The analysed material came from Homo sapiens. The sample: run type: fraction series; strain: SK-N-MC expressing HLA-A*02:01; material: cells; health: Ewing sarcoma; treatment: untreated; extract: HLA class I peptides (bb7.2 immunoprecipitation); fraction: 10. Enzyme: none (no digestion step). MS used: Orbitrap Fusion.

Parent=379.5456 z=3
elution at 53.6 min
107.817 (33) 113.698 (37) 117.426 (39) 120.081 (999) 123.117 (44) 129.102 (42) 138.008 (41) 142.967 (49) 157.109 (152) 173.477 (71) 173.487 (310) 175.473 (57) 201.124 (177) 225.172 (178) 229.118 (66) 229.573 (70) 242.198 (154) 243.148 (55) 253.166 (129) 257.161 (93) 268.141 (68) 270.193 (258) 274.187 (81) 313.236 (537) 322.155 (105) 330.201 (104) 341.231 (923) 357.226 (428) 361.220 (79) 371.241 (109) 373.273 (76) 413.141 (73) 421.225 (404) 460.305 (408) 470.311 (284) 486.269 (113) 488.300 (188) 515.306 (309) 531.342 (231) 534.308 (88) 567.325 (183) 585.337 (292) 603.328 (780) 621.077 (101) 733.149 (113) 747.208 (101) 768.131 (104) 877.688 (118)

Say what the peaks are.
Imm-F = 120.08 | internal DI-CO = 201.12 | internal DI = 229.12 | a2 = 242.20 | b2-NH3 = 253.17 | y2-NH3 = 257.16 | b2 = 270.19 | y2 = 274.19 | a3 = 313.24 | b3 = 341.23 | y3-CH4SO = 357.23 | y3 = 421.23 | a4 = 460.31 | y4-CH4SO = 470.31 | b4 = 488.30 | y4 = 534.31 | y5-CH4SO = 585.34 | b5 = 603.33

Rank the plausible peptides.
RLAFDIM[Oxidation]RV, 0.99

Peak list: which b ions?
b2, b3, b4 and b5.